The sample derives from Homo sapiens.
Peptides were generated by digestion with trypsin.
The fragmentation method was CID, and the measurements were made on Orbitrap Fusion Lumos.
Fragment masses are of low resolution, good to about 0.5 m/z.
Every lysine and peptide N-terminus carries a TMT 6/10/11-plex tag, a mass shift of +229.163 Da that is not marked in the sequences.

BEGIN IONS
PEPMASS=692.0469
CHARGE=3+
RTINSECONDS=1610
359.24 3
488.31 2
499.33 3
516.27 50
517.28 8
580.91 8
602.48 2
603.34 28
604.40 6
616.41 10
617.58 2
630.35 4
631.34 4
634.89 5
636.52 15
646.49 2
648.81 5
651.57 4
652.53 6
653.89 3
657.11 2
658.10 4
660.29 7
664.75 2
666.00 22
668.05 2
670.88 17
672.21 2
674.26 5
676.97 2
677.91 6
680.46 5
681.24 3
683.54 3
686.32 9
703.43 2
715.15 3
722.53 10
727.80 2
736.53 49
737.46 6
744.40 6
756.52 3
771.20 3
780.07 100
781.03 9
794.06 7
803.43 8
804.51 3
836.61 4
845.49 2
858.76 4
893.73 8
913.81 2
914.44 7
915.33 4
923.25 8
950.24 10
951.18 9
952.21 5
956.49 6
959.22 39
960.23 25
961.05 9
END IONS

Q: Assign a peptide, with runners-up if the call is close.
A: EEDAEKAVIDLNNR
Assignment confidence: firm, 99%

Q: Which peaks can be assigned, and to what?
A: {"y4": 516.27, "y5": 631.34, "y6": 744.40, "y8": 914.44, "y9++": 636.52, "y11++": 736.53, "b1": 359.24, "b2": 488.31, "b3": 603.34, "b4": 674.26, "b5": 803.43, "b7++": 616.41, "b8++": 666.00, "b9++": 722.53, "b10++": 780.07, "p-H2O+++": 686.32, "y4 isotope": 517.28, "b3 isotope": 604.40, "b5 isotope": 804.51, "y8 isotope": 915.33}